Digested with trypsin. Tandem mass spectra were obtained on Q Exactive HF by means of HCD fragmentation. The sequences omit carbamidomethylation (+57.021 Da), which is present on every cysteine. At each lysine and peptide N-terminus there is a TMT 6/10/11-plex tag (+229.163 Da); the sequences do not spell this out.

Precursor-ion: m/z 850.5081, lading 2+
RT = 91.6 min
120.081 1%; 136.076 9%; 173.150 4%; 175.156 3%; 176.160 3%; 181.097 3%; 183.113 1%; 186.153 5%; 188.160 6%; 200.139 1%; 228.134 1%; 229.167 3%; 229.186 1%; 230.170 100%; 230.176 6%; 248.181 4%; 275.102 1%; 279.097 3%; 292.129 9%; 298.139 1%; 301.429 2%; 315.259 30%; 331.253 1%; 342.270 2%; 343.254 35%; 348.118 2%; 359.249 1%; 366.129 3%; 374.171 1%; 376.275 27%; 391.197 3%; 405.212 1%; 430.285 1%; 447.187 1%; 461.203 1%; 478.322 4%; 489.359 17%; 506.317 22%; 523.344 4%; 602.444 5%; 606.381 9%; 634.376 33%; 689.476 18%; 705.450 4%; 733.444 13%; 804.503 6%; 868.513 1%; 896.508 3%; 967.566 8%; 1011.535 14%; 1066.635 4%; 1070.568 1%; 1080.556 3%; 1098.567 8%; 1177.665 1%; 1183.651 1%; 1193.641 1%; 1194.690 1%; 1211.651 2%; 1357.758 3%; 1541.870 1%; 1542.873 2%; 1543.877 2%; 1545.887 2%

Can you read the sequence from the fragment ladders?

Precursor: m/z 850.5081; charge: 2+; neutral mass: 1699.002 Da.

y-ion series, C-terminus onward, starting at 19.018 (water plus a proton):
y1 376.275: +357.257 = K(+229.16)
y2 489.359: +113.084 = L/I
y3 602.444: +113.085 = L/I
y4 689.476: +87.032 = S
y5 804.503: +115.027 = D
y6 967.566: +163.063 = Y
y7 1066.635: +99.069 = V
y8 1194.690: +128.055 = Q
y9 1357.758: +163.068 = Y
Subtract the last y ion from the whole peptide (MH+): 342.25 = L/I with the terminal +229.16

b ladder (N-terminus first), start = proton (1.007):
b1 343.254: +342.247 = L/I with the terminal +229.16
b2 506.317: +163.063 = Y
b3 634.376: +128.059 = Q
b4 733.444: +99.068 = V
b5 896.508: +163.064 = Y
b6 1011.535: +115.027 = D
b7 1098.567: +87.032 = S
b8 1211.651: +113.084 = L/I
Gap between the last b ion and the whole peptide (MH+, less water): 470.35 = perhaps K(+229.16) + L/I (order unknown)

Record: peptide IYQVYDSILK, matched; mass 1698.996 Da, calculated. The masses do not tell L from I, so that choice is not read from the ladders.

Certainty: very high
Ion assignments: 136.076 = immonium Y, 200.139 = QV-CO internal, 228.134 = QV internal, 230.170 = tag ion, 279.097 = YD internal, 292.129 = YQ internal, 315.259 = a1, 343.254 = b1, 348.118 = YDS-H2O internal, 359.249 = y1-NH3, 366.129 = YDS internal, 376.275 = y1, 391.197 = YQV internal, 478.322 = a2, 489.359 = y2, 506.317 = b2, 602.444 = y3, 606.381 = a3, 634.376 = b3, 689.476 = y4, 705.450 = a4, 733.444 = b4, 804.503 = y5, 868.513 = a5, 896.508 = b5, 967.566 = y6, 1011.535 = b6, 1066.635 = y7, 1070.568 = a7, 1080.556 = b7-H2O, 1098.567 = b7, 1177.665 = y8-NH3, 1183.651 = a8, 1193.641 = b8-H2O, 1194.690 = y8, 1211.651 = b8, 1357.758 = y9